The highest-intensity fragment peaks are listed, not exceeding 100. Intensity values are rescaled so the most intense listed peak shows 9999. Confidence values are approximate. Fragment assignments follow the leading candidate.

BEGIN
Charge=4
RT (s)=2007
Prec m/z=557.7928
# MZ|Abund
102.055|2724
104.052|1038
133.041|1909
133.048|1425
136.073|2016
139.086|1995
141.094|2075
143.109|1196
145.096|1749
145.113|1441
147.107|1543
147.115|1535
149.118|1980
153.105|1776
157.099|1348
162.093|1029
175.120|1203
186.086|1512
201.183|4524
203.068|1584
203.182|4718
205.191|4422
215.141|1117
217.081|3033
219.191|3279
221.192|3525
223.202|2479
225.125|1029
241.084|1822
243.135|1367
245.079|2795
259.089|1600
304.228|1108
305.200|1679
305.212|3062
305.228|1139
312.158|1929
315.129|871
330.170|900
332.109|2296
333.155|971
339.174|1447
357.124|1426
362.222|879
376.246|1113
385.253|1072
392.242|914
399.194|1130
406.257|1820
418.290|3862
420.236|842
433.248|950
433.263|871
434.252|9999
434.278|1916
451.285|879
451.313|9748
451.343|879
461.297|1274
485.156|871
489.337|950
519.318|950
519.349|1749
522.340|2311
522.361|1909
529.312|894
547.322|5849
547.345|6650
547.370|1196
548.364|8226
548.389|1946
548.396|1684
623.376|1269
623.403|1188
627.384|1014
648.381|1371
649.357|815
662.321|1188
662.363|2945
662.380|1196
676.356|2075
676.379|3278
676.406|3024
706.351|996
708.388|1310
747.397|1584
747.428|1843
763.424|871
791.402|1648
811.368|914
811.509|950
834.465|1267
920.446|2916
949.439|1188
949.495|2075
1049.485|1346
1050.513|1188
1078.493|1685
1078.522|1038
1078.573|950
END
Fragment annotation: y_1 at 451.313, y_2 at 548.364, y_3 at 708.388, b_1 at 434.252, b_2 at 547.345, b_3 at 676.379, b_4 at 747.428, b_5 at 834.465, b_6 at 949.495, b_7 at 1078.522, a_1 at 406.257, a_2 at 519.349, a_3 at 648.381, int. SDE at 332.109, immonium E at 102.055, whole tag at 305.212
Possible identities:
1. [iTRAQ8plex]-ELEASDELDTIC[Carbamidomethyl]PK[iTRAQ8plex] 99%
Monoisotopic mass: 2227.1503 Da
Precursor error: -3.7 ppm
Matched intensity: 29%
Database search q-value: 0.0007
Source protein: Thioredoxin domain-containing protein (GLRX3, A0ABI7X5S0)
Species: Felis catus
Observed mass: 2227.142 Da
Order not fixed by the main ion series: L8-I11

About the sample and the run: organism=Felis catus. Sample details: time: 7 days post-infection. Proteins were cut into peptides with trypsin. Source instrument: TripleTOF 5600.